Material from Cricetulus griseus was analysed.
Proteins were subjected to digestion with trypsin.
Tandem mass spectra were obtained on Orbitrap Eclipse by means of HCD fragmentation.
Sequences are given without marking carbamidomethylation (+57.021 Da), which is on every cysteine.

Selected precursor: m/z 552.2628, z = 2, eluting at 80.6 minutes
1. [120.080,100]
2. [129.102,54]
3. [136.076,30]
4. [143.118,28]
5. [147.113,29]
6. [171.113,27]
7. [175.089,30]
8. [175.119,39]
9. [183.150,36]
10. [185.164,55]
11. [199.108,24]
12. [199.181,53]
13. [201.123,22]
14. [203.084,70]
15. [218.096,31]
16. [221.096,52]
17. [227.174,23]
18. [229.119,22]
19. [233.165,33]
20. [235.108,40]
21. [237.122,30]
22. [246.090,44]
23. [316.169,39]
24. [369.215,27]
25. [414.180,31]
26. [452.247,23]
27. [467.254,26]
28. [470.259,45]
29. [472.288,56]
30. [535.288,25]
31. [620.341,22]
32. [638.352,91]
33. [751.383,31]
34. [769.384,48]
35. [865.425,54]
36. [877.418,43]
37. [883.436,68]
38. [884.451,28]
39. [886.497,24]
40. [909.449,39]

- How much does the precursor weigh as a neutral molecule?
  1102.511 Da, where the mass equals 2 times (m/z − 1.00728).

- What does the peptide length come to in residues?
  11 residues in total.

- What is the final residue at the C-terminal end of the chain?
  A, that is, alanine.

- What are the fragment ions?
  y2+ +MA 221.096, b2+ +TP 199.108, b4+ +IG 369.215, b5+ +T 470.259, b7+ +PA 638.352, b9+ +MN 883.436, y2-H2O+ 203.084, b5-H2O+ 452.247, b7-H2O+ 620.341, b8-H2O+ 751.383, b9-H2O+ 865.425, a2+ 171.113, int(PAMN) 414.180

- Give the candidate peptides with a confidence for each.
  - TPIGTPAMNMA | almost certain, 99%

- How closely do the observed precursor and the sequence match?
  Taking 552.2648 as the calculated m/z, the error equals -3.7 ppm.

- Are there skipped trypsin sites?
  No.

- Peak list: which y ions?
  y2.

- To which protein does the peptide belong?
  Splicing factor 3B subunit 1 (Sf3b1, A0A8C2MEL6), residues 359 to 369.